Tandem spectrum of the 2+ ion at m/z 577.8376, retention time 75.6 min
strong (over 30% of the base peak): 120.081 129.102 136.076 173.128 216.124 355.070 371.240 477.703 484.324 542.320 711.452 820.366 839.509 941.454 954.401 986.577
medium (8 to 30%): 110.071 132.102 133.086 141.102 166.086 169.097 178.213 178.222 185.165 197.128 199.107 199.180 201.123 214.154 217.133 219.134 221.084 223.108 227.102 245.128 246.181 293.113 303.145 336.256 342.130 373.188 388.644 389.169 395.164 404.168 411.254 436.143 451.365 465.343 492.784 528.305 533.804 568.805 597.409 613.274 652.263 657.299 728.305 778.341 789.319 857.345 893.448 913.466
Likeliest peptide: APFQNILPRV (0.99)
Modified residues: none | Formula: C54H87N15O13 | Calculated monoisotopic mass: 1153.6608 Da | Precursor error: -0.1 ppm | Share of listed intensity explained: 34% | Neutral mass: 1153.661 Da
Peak assignments:
y3: 371.240
y4: 484.324
y5: 597.409
y6: 711.452
y7: 839.509
y8: 986.577
y9(2+): 542.320
b2: 169.097
y9-NH3(2+): 533.804
a2: 141.102
internal-PFQ: 373.188
F immonium: 120.081

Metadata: This one is from Homo sapiens. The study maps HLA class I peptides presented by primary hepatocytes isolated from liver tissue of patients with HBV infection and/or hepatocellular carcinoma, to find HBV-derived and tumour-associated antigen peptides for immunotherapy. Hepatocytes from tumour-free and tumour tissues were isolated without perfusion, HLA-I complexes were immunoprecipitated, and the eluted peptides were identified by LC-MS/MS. The sample: extract: HLA-I bound peptides (immunoprecipitation). Data were acquired on peptides that had not been treated with a protease. Instrument = Orbitrap Fusion Lumos; fragmentation = HCD.